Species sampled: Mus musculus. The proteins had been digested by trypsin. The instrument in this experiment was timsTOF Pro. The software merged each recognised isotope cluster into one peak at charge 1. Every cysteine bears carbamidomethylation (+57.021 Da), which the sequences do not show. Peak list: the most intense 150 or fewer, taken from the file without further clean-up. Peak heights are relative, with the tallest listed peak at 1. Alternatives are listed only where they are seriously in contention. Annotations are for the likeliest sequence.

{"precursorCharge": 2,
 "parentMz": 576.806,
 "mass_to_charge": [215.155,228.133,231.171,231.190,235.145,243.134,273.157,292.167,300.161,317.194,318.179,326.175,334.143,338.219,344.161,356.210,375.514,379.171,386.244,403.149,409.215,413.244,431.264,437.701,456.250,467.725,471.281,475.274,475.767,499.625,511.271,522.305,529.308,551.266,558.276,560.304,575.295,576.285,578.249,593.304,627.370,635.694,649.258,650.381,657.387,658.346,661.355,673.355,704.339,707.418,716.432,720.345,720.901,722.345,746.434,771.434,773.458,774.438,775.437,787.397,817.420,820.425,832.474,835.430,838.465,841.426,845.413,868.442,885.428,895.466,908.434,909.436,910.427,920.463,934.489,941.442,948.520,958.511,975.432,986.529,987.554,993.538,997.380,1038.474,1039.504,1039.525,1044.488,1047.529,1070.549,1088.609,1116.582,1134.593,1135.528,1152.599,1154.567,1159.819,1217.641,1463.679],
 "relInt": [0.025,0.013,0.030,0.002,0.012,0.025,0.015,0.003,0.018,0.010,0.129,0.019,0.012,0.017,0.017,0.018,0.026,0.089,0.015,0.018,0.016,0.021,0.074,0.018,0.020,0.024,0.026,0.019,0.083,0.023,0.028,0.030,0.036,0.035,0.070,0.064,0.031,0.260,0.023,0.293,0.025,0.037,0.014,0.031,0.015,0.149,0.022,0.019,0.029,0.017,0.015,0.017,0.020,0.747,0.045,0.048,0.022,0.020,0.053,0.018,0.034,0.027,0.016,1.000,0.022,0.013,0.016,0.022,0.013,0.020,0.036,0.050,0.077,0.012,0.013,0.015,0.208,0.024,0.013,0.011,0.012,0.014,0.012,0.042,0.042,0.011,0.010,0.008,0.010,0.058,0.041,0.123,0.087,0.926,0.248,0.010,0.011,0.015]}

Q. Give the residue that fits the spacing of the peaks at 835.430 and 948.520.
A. A residue mass of 113.084, that of leucine or isoleucine (L/I), matches the observed gap of 113.090.

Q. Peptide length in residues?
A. Peptide length = 9 residues.

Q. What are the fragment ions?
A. y3 +GM[Oxidation]R at 379.171 | y4 +K[hydroxyisobutyryl] at 593.304 | y5 +E at 722.345 | y6 +L at 835.430 | y7 +I at 948.520 | b3 +GFI at 318.179 | b4 +L at 431.264 | b5 +E at 560.304 | b6 +K[hydroxyisobutyryl] at 774.438 | y4-CH4SO at 529.308 | y4-H2O at 575.295 | y5-CH4SO at 658.346 | y5-H2O at 704.339 | y6-CH4SO at 771.434 | y6-H2O at 817.420 | y6-H2O^2 at 409.215 | precursor at 1152.599 | int(LE) at 243.134

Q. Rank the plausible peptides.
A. GFILEK[hydroxyisobutyryl]GM[Oxidation]R
Reliability: good

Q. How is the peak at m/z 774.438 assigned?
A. m/z 774.438 is labelled b6, which refers to the first 6 residues (GFILEK), charge 1+.

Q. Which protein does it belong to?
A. Glutaryl-CoA dehydrogenase, mitochondrial (Gcdh, Q60759), residues 235 to 243.

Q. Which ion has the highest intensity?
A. For m/z 835.430, the assignment is y6: the last 6 residues (LEKGMR), charge 1+.